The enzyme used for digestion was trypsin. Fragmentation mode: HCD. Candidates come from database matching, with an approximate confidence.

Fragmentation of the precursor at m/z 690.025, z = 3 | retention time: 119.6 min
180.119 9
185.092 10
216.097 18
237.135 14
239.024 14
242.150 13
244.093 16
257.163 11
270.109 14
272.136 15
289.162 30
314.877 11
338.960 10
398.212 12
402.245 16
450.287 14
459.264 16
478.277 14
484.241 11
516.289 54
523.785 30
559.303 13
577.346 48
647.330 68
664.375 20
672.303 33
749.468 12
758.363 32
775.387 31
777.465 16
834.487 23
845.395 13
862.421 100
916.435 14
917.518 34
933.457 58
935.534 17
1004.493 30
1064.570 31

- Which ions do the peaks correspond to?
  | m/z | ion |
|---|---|
| 289.162 | y2 +NR |
| 402.245 | y3 +L |
| 516.289 | y4 +N |
| 647.330 | y5 +M |
| 775.387 | y6 +Q |
| 862.421 | y7 +S |
| 933.457 | y8 +A |
| 1004.493 | y9 +A |
| 242.150 | b3 +AGL |
| 478.277 | b5 +VH |
| 577.346 | b6 +V |
| 664.375 | b7 +S |
| 777.465 | b8 +L |
| 834.487 | b9 +G |
| 935.534 | b10 +T |
| 1064.570 | b11 +E |
| 272.136 | y2-NH3 |
| 758.363 | y6-NH3 |
| 845.395 | y7-NH3 |
| 916.435 | y8-NH3 |
| 917.518 | b10-H2O |
| 459.264 | b10-H2O++ |
| 523.785 | b11-H2O++ |
| 559.303 | b12-H2O++ |
| 749.468 | a8 |
| 216.097 | int. SQ |
| 237.135 | int. VH |

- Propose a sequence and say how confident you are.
  AGLVHVSLGTEAASQMNLNR (very high)

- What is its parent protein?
  Magnesium-protoporphyrin IX monomethyl ester oxidative cyclase, 66 kDa subunit (bchE, H2VFK1), residues 297 to 316.